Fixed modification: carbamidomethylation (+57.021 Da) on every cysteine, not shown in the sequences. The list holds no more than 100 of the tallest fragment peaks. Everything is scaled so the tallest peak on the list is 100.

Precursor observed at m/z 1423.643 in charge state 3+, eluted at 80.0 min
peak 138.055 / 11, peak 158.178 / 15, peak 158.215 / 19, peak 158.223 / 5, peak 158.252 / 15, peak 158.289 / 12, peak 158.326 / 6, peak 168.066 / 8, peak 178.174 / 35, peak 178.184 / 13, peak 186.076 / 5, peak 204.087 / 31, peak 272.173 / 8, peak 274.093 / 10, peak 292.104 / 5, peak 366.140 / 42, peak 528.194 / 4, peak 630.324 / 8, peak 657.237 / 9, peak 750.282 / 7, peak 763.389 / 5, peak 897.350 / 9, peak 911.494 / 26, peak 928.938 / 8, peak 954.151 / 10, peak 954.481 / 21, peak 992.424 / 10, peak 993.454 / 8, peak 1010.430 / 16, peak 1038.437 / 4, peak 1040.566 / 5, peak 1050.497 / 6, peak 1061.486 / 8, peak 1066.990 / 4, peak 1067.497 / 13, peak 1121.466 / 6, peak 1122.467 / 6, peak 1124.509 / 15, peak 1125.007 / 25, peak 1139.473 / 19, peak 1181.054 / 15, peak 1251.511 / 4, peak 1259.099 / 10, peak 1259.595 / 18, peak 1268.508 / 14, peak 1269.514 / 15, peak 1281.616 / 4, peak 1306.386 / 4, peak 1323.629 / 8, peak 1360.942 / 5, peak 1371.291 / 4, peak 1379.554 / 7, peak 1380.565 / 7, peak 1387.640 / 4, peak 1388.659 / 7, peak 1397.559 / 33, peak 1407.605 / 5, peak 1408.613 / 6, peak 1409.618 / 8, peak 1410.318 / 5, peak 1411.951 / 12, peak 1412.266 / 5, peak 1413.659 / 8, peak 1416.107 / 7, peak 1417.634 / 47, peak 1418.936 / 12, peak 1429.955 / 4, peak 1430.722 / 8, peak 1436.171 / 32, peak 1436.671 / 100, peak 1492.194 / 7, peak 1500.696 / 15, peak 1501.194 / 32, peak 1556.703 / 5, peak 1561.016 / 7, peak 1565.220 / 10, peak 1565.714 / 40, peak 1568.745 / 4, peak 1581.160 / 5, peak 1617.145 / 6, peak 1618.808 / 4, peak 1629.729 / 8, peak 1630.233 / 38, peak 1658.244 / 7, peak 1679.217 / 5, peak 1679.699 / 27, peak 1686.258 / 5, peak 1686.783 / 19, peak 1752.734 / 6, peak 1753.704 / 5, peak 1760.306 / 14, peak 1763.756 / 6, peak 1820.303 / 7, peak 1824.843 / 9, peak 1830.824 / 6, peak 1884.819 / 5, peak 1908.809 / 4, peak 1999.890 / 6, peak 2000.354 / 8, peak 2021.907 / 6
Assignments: {"y_2": 272.173, "y_5": 630.324, "y_8": 911.494, "y_14²⁺": 763.389, "y_17²⁺": 928.938, "y_18²⁺": 993.454, "y_19²⁺": 1066.990, "y_20²⁺": 1124.509, "y_21²⁺": 1181.054, "y_23²⁺": 1259.099, "y_24²⁺": 1323.629, "y_26²⁺": 1436.671, "y_27²⁺": 1501.194, "y_28²⁺": 1565.714, "y_29²⁺": 1630.233, "y_30²⁺": 1686.783, "y_31²⁺": 1760.306, "y_32²⁺": 1824.843, "y_36³⁺": 1360.942, "b_7": 750.282, "b_8": 897.350, "b_9": 1010.430, "b_10": 1139.473, "b_11": 1268.508, "b_12": 1397.559, "b_15": 1752.734, "b_17": 1908.809, "b_18": 2021.907, "b_30²⁺": 1679.699, "b_32²⁺": 1763.756, "b_33²⁺": 1820.303, "b_34²⁺": 1884.819, "y_27-H2O²⁺": 1492.194, "y_28-H2O²⁺": 1556.703, "b_9-H2O": 992.424, "b_10-H2O": 1121.466, "b_12-H2O": 1379.554, "p-H2O³⁺": 1417.634, "b_10-H2O M+1": 1122.467, "y_20²⁺ M+1": 1125.007, "y_23²⁺ M+1": 1259.595, "b_11 M+1": 1269.514, "b_12-H2O M+1": 1380.565}
Matches:
  TSESSEEFLEEEPEQ[Deamidated]GVIDFEDESGDKDAQPALETQPR (highly likely)
PTMs: deamidation on Q15 | Chemical formula: C179H270N44O77 | Calculated monoisotopic mass: 4267.8564 Da | Explained intensity: 55% | Bonds covered: 21 of 37 | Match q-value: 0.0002 | Species: Mus musculus | Observed mass: 4267.907 Da

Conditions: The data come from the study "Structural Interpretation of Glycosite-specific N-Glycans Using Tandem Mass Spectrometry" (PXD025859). Recorded for this sample: organism: Mus musculus; material: brain; treatment: hexosaminidase. Proteins were cut into peptides with trypsin. Instrument: Orbitrap Fusion Lumos, HCD.